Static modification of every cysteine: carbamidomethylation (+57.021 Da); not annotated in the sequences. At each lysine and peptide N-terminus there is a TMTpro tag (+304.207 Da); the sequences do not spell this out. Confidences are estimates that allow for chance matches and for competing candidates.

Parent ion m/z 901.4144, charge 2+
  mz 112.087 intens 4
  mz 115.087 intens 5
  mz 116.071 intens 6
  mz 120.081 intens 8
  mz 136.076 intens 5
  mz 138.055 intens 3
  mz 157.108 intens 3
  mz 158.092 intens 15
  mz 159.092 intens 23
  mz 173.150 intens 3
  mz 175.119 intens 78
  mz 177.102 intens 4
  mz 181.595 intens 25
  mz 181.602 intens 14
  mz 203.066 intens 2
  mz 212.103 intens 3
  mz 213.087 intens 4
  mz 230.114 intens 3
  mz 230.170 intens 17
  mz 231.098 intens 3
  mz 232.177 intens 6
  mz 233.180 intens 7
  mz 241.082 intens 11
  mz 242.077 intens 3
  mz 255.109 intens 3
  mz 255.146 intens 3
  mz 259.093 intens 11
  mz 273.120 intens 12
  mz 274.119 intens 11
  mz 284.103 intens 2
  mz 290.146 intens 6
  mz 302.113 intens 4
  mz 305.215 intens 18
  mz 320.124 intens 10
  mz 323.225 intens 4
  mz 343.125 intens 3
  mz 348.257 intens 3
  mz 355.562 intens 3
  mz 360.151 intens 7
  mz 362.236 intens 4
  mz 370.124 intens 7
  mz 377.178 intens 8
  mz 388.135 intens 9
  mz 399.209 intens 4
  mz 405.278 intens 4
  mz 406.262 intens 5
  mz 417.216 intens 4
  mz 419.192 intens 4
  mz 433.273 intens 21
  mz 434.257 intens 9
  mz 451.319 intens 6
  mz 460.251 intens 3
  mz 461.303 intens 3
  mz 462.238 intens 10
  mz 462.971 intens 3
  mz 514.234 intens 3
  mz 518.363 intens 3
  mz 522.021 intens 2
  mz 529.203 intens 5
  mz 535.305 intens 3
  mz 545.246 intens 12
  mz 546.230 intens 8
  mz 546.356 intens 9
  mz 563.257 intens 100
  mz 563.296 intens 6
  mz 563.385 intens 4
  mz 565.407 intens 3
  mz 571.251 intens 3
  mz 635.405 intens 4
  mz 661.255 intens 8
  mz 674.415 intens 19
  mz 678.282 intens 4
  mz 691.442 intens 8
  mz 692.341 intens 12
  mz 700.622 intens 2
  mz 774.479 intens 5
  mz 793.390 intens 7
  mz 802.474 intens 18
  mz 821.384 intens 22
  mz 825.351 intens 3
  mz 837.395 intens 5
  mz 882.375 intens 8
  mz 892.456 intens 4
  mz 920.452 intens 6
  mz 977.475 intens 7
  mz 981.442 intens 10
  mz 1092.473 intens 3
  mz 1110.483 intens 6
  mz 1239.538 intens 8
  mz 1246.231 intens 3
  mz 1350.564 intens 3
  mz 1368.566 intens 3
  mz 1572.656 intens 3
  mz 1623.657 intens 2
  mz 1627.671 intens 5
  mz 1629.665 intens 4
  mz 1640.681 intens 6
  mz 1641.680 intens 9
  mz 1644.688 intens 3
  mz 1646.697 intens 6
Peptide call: EEEEVGFDWSDR
Confidence: confident
Elemental formula: C72[13C]7H113N17[15N]2O29 | Monoisotopic mass: 1800.8127 Da | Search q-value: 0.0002 | Source protein: Plectin (Plec, Q9QXS1) | Location: 781-792 | Measured neutral mass: 1800.814 Da | Residues the ladder does not order: none
What each peak is:
112.087  imm. R-NH3
120.081  imm. F
157.108  y_1-H2O
158.092  y_1-NH3
159.092  imm. W
175.119  y_1
203.066  internal SD
231.098  internal EE-CO
241.082  internal EE-H2O
259.093  internal EE
273.120  y_2-NH3
274.119  internal WS
290.146  y_2
302.113  internal DW
305.215  intact tag
320.124  internal GFD
360.151  y_3-NH3
370.124  internal EEE-H2O
377.178  y_3
388.135  internal EEE
406.262  a_1
419.192  internal VGFD
434.257  b_1
535.305  a_2
545.246  y_4-H2O
546.230  y_4-NH3
563.257  y_4
563.296  b_2
661.255  y_5-NH3
678.282  y_5
692.341  b_3
793.390  a_4
821.384  b_4
825.351  y_6
882.375  y_7
892.456  a_5
920.452  b_5
977.475  b_6
981.442  y_8
1092.473  y_9-H2O
1110.483  y_9
1239.538  y_10
1350.564  y_11-H2O
1368.566  y_11

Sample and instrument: The sample was taken from Mus musculus. Conditions of this sample: material: liver; mixed channels: liver from 8 mouse strains (129S1/SvImJ, A/J, C57BL/6J, CAST/EiJ, NOD/ShiLtJ, NZO/HlLtJ, PWK/PhJ, WSB/EiJ). Protease for the digest: trypsin. Peptides were fragmented with HCD and the spectra were recorded on Orbitrap Eclipse.